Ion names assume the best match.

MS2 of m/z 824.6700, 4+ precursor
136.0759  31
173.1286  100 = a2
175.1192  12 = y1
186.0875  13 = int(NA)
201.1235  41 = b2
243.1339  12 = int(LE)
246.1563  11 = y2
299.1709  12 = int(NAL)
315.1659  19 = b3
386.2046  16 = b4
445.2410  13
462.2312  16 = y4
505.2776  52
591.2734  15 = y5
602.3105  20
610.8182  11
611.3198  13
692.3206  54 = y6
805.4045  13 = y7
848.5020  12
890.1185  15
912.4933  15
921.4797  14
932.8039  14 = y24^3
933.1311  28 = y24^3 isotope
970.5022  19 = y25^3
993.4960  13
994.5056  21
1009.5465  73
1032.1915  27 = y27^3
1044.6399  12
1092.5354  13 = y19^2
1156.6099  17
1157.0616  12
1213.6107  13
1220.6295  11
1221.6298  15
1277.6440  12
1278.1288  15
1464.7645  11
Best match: TVNALEIELQAQHNLRDSLENTLTESEAR as its M+1 isotope
Posterior probability: 60%
Runners-up: TVNALEIELQ(deam)AQHNLRDSLENTLTESEAR (prob. 20%); something else (prob. 20%)
A deamidated peptide is hard to tell from a heavier isotope of the unmodified one.
Neutral mass: 3294.651 Da (M+1 peak)

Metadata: The sample material stems from Homo sapiens. Cleaved with trypsin. Peptide fragmentation: HCD.